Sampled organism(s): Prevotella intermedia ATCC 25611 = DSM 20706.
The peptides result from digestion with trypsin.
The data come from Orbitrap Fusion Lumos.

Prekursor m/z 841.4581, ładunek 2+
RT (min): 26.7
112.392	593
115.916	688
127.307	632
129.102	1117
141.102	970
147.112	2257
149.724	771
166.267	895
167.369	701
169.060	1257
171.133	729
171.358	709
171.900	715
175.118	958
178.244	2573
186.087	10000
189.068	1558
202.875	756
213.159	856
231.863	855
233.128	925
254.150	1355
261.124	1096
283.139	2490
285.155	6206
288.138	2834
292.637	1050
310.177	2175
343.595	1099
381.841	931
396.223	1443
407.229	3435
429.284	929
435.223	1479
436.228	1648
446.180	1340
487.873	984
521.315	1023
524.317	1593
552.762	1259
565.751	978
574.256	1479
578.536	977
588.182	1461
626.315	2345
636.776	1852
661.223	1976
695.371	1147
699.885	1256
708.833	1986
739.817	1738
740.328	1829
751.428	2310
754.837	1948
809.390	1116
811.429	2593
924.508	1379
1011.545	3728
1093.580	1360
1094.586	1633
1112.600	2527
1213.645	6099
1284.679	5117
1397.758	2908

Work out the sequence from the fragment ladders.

The precursor has m/z 841.4581 and charge 2+, which gives a neutral mass of 1680.902 Da.

The y series is read from the C-terminus and starts from water plus a proton (19.018):
y1 147.112: +128.094 = K
y2 310.177: +163.065 = Y
y ion 626.315: +316.138 = a gap, perhaps C(+57.02) + R
y ion 811.429: +185.114 = K(+57.02)
y ion 924.508: +113.079 = L/I
y ion 1011.545: +87.037 = S
y ion 1112.600: +101.055 = T
y ion 1213.645: +101.045 = T
y ion 1284.679: +71.034 = A
y ion 1397.758: +113.079 = L/I
Step from the last y ion to MH+: 284.15 = a gap, perhaps Q + R

b series, N-terminal residue first, counted from a proton (1.007):
b2 186.087: +185.080 = a gap, perhaps A + N, or G + Q
b3 285.155: +99.068 = V

Partial sequence: {185.080}VLATTSLK(cam){316.138}YK. L = Leu or Ile.

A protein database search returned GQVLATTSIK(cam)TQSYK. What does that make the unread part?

GQ accounts for the 185.080 gap (calc. 185.080).
TQS accounts for the 316.138 gap (calc. 316.138).
Calculated mass 1680.905 Da; observed 1680.902 Da.

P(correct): 90%
Assigned peaks: y1 at 147.112, y2 at 310.177, y5 at 626.315, y6 at 811.429, y7 at 924.508, y8 at 1011.545, y9 at 1112.600, y10 at 1213.645, y11 at 1284.679, y12 at 1397.758, b2 at 186.087, b3 at 285.155, y1-18 at 129.102, y9-18 at 1094.586, b2-17 at 169.060, int(VL) at 213.159